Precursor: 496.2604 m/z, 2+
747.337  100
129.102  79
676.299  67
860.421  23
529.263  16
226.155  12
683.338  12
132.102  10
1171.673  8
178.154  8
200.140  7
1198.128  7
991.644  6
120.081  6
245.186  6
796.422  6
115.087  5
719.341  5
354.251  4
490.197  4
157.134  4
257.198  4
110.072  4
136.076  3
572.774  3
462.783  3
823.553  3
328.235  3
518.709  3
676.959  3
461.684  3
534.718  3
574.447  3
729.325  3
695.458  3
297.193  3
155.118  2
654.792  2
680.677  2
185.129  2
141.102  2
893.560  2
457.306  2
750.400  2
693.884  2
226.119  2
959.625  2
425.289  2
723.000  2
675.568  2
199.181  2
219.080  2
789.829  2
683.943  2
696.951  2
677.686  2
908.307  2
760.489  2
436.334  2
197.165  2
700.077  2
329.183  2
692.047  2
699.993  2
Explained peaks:
| m/z | ion |
|---|---|
| 747.337 | b7 |
| 676.299 | b6 |
| 860.421 | b8 |
| 529.263 | b5 |
| 683.338 | b7-CH4SO |
| 132.102 | y1 |
| 245.186 | y2 |
| 796.422 | b8-CH4SO |
| 719.341 | a7 |
| 157.134 | int AL-CO |
| 729.325 | b7-H2O |
| 185.129 | int AL |
| 219.080 | int AM(+15.99) |
| 329.183 | b3 |
First choice: KEAEAM(+15.99)ALL (confidence 0.98)
Precursor error: +0.7 ppm
Share of listed intensity explained: 52%
Bond coverage: 5 of 8
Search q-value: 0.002
Protein match: Alpha-soluble NSF attachment protein (NAPA, P54920)
Protein's organism: Homo sapiens
Measured neutral mass: 990.506 Da
Order not fixed by the main ion series: K1-A3, E4-A5

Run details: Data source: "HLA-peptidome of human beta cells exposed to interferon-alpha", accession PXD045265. This one is from Homo sapiens. Sample details: strain: ECN90 beta-cell line; material: pancreatic beta cells; treatment: interferon-alpha; fraction: even HPLC fractions pool. The peptides were not produced by a protease digestion step. MS/MS acquired on Q Exactive HF.